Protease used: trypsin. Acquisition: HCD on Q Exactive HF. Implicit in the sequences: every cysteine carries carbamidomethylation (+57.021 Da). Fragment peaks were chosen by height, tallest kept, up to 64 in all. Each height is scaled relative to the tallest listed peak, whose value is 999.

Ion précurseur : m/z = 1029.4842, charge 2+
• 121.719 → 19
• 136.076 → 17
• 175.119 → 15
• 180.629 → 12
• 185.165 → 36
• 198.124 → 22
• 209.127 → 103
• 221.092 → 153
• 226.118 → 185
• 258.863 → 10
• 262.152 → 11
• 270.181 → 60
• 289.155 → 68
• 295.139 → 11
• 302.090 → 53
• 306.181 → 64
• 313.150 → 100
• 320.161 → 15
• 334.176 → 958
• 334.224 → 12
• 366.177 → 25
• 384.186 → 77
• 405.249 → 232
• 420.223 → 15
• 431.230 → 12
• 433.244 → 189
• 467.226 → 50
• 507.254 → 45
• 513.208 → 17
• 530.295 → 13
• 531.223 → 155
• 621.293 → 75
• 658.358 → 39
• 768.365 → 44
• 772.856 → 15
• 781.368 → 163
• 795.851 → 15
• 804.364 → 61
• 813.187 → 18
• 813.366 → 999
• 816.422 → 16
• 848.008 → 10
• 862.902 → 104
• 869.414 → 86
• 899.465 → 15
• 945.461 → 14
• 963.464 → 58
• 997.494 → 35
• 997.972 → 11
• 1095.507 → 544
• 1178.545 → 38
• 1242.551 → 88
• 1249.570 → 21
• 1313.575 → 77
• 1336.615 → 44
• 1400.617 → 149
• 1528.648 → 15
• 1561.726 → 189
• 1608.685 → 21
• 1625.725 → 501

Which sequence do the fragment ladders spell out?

For the precursor at m/z 1029.4842 in charge state 2+, the neutral mass is 2056.954 Da.

y series, read from the C-terminus, starting from water plus a proton (19.018):
y1 175.119: +156.101 = R
y2 262.152: +87.033 = S
y4 420.223: +158.071 = a gap that fits A + S, or G + T (order open)
y5 507.254: +87.031 = S
y6 621.293: +114.039 = N
y7 768.365: +147.072 = F
y8 869.414: +101.049 = T
y10 1095.507: +226.093 = a gap that fits E + P (order open)
y11 1242.551: +147.044 = M(+15.99)
y12 1313.575: +71.024 = A
y13 1400.617: +87.042 = S
y15 1625.725: +225.108 = a gap that fits P + Q (order open)
Mass difference, last y ion to MH+: 432.24 = a gap, not read here

b ions, from the N-terminus, starting at a proton (1.007):
b2 221.092: +220.085 = a gap that fits G + Y (order open)
b3 334.176: +113.084 = L/I
b4 433.244: +99.068 = V
b5 530.295: +97.051 = P
b6 658.358: +128.063 = Q
b8 816.422: +158.064 = a gap that fits A + S, or G + T (order open)
b9 963.464: +147.042 = M(+15.99)

Putting the steps together: <220.085>LVPQSAM[Oxidation]<226.093>TFNS<158.071>SR. This is not a full sequence. L is written for L/I.

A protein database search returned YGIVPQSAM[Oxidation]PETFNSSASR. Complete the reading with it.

YG accounts for the 220.085 gap (calc. 220.085).
PE accounts for the 226.093 gap (calc. 226.095).
SA accounts for the 158.071 gap (calc. 158.069).
Whole peptide: calculated 2056.952 Da, measured 2056.954.

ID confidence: 0.99
Annotation:
m/z 813.366: y15^2+
m/z 334.176: b3
m/z 1095.507: y10
m/z 1625.725: y15
m/z 405.249: a4
m/z 433.244: b4
m/z 1561.726: y15-CH4SO
m/z 226.118: internal-PQ
m/z 781.368: y15-CH4SO^2+
m/z 531.223: internal-PQSAM[Oxidation]
m/z 221.092: b2
m/z 1400.617: y13
m/z 862.902: y16^2+
m/z 313.150: internal-PQS
m/z 1242.551: y11
m/z 869.414: y8
m/z 384.186: internal-PQSA
m/z 1313.575: y12
m/z 621.293: y6
m/z 306.181: a3
m/z 804.364: y15-H2O^2+
m/z 270.181: internal-GIV
m/z 963.464: b9
m/z 507.254: y5
m/z 768.365: y7
m/z 1336.615: y13-CH4SO
m/z 658.358: b6
m/z 1178.545: y11-CH4SO
m/z 198.124: internal-PQ-CO
m/z 1608.685: y15-NH3
m/z 136.076: imm Y
m/z 816.422: b8
m/z 420.223: y4
m/z 175.119: y1
m/z 899.465: b9-CH4SO
m/z 1528.648: y14
m/z 945.461: b9-H2O
m/z 530.295: b5
m/z 295.139: internal-PQS-H2O
m/z 262.152: y2